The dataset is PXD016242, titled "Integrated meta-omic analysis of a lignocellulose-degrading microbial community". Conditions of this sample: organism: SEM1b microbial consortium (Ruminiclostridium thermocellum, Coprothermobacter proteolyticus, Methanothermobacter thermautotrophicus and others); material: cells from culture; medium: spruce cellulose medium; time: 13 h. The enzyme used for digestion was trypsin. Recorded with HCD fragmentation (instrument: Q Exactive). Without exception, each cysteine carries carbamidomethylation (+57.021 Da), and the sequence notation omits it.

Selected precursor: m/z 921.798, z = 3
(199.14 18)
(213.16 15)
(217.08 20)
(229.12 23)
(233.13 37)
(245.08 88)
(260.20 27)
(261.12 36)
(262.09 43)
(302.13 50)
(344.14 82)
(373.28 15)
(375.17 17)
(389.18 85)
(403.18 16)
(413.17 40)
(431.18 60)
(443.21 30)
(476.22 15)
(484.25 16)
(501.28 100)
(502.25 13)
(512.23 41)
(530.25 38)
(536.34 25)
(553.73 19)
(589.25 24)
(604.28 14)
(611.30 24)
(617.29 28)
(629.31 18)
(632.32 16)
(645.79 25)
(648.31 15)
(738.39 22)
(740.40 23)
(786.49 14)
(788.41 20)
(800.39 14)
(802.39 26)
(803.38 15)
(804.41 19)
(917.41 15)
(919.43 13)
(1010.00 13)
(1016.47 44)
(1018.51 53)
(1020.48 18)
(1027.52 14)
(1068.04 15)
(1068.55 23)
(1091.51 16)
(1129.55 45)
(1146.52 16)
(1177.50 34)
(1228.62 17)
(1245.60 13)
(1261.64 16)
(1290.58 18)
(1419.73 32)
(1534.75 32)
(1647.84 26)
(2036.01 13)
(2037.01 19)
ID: SVDEVVVPYQLDGTDSSWHLYILK
P(correct): 0.99
From protein: UDP-4-keto-6-deoxy-N-acetylglucosamine 4-aminotransferase (Cthe_2221, A3DHJ4); Position in protein: 279-302; Organism: Acetivibrio thermocellus; Observed mass: 2762.372 Da; Residues the ladder does not order: S1-D3, P8-Q10, G13-W18, H19-L20, L23-K24
Annotation: 260.20 y2 +LK | 373.28 y3 +I | 536.34 y4 +Y | 786.49 y6 +HL | 1419.73 y12 | 1534.75 y13 +D | 1647.84 y14 +L | 2036.01 y17 +PYQ | 1018.51 y17^2+ | 1068.04 y18^2+ +V | 302.13 b3 +SVD | 431.18 b4 +E | 530.25 b5 +V | 629.31 b6 +V | 1010.00 y17-NH3^2+ | 413.17 b4-H2O | 512.23 b5-H2O | 611.30 b6-H2O | 403.18 a4 | 502.25 a5 | 344.14 VDE internal | 389.18 PYQ internal | 443.21 VDEV internal | 617.29 PYQLD internal | 1068.55 y18^2+ isotope | 2037.01 y17 isotope
Probably co-isolated: NM(+15.99)ITGAAQMDGAILVVAATDGVM(+15.99)PQTR/3 at m/z 921.79, with 262.09 b2 | 375.17 b3 | 476.22 b4 | 501.28 y4 | 604.28 b6 | 648.31 y5 | 804.41 y7 | 919.43 y8 | 1020.48 y9 | 1091.51 y10 | 1177.50 b12 | 1290.58 b13